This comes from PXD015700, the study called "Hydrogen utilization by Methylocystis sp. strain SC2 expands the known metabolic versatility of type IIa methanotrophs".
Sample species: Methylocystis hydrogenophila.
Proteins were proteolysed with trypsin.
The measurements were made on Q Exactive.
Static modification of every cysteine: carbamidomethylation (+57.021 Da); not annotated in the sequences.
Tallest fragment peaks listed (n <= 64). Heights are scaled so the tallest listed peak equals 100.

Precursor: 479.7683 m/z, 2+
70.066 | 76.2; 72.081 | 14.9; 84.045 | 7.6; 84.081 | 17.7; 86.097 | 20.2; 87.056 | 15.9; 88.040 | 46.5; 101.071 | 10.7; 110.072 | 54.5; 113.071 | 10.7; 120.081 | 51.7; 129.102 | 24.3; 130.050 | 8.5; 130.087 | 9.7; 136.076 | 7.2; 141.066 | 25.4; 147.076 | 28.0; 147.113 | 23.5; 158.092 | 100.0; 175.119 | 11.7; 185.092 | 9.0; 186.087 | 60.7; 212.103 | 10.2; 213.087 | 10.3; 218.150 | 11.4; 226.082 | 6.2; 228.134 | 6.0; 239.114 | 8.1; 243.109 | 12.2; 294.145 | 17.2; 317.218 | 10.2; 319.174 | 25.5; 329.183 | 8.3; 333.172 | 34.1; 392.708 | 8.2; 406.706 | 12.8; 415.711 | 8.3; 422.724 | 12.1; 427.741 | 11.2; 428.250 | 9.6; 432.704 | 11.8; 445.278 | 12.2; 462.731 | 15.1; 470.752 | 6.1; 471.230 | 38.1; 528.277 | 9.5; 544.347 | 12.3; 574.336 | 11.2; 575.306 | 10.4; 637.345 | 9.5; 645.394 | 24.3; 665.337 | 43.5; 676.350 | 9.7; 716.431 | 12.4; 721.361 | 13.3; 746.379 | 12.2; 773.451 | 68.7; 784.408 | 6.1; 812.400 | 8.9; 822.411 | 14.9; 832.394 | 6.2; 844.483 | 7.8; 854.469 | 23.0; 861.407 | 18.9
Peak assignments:
m/z 147.113: y(1)
m/z 218.150: y(2)
m/z 317.218: y(3)
m/z 445.278: y(4)
m/z 544.347: y(5)
m/z 645.394: y(6)
m/z 716.431: y(7)
m/z 773.451: y(8)
m/z 844.483: y(9)
m/z 186.087: b(2)
m/z 243.109: b(3)
m/z 129.102: y(1)-H2O
m/z 130.087: y(1)-NH3
m/z 428.250: y(4)-NH3
m/z 226.082: b(3)-NH3
m/z 87.056: a(1)
m/z 158.092: a(2)
m/z 329.183: int. TVQ
m/z 72.081: V immonium
m/z 84.045: Q-NH3 immonium
m/z 84.081: K-NH3 immonium
m/z 101.071: Q immonium
Top hit: NAGATVQVAK
Confidence: very strong, 99%
Modified residues: none
Error: -2.4 ppm
Matched intensity: 38%
Cleavages seen: 9 of 9
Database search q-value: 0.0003
Residues the ladder does not order: none